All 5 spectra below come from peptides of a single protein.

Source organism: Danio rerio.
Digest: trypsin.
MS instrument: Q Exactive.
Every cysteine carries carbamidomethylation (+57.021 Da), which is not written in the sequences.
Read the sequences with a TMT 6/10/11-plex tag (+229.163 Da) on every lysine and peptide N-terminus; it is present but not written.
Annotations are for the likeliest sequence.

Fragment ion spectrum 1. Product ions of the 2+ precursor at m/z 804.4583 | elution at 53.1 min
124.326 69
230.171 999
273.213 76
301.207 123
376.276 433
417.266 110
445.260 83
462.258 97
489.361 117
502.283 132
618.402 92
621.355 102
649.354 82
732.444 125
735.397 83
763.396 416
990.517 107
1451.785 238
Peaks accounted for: 376.276 y1, 489.361 y2, 618.402 y3, 732.444 y4, 301.207 b1, 445.260 b3, 502.283 b4, 649.354 b5, 763.396 b6, 990.517 b8, 273.213 a1, 417.266 a3, 621.355 a5, 735.397 a6, 230.171 cleaved tag
Sequence: AGSGFNINELK
Reliability: high
Close rivals: none close

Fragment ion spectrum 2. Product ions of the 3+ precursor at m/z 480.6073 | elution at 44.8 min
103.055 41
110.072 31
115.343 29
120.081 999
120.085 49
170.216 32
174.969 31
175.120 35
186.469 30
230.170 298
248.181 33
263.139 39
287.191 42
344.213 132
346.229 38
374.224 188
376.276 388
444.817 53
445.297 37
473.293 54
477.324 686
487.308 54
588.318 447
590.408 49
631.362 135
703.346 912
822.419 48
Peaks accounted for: 376.276 y1, 477.324 y2, 590.408 y3, 287.191 b1, 374.224 b2, 473.293 b3, 588.318 b4, 703.346 b5, 346.229 a2, 445.297 a3, 120.081 Imm-F, 230.170 cleaved tag
Sequence: GSVDDFLTK
Reliability: high
Close rivals: none close

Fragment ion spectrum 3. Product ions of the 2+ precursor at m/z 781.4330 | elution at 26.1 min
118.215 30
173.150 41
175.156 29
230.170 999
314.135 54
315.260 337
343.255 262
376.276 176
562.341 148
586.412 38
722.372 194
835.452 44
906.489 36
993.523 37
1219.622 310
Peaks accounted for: 376.276 y1, 562.341 y3, 722.372 y4, 835.452 y5, 906.489 y6, 993.523 y7, 1219.622 y9, 343.255 b1, 315.260 a1, 314.135 internal PES, 230.170 cleaved tag
Sequence: IPESAICGEK
Reliability: high
Close rivals: none close

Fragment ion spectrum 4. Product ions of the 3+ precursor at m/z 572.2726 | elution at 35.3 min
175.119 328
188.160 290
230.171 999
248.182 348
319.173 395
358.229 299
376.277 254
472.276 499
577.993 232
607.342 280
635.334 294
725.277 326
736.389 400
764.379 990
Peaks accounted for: 175.119 y1, 319.173 y3, 725.277 y6, 358.229 b1, 472.276 b2, 635.334 b3, 764.379 b4, 607.342 a3, 736.389 a4, 230.171 cleaved tag
Sequence: QNYELLCMDGSR
Reliability: high
Close rivals: none close

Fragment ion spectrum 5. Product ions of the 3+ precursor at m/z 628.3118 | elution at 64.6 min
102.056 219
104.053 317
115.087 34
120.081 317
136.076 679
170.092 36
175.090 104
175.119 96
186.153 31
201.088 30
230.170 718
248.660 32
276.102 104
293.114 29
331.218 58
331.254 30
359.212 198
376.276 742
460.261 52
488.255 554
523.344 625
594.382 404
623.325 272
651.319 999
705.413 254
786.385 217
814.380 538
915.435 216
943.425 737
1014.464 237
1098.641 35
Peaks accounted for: 376.276 y1, 523.344 y2, 594.382 y3, 359.212 b1, 488.255 b2, 651.319 b3, 814.380 b4, 943.425 b5, 1014.464 b6, 705.413 y4-NH3, 331.218 a1, 460.261 a2, 623.325 a3, 786.385 a4, 915.435 a5, 201.088 internal EA, 276.102 internal M(ox)Q, 293.114 internal EY, 102.056 Imm-E, 104.053 Imm-M, 120.081 Imm-F, 136.076 Imm-Y, 230.170 cleaved tag
Sequence: EEYYEAM(ox)QAFK
Reliability: high
Close rivals: none close

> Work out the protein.
Serotransferrin (tfa, B8JL43).

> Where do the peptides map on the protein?
AGSGFNINELK (108-118), QNYELLCMDGSR (227-238), EEYYEAMQAFK (315-325), IPESAICGEK (455-464), GSVDDFLTK (634-642).

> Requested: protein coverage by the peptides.
That is 53 of 673 residues, so 8%.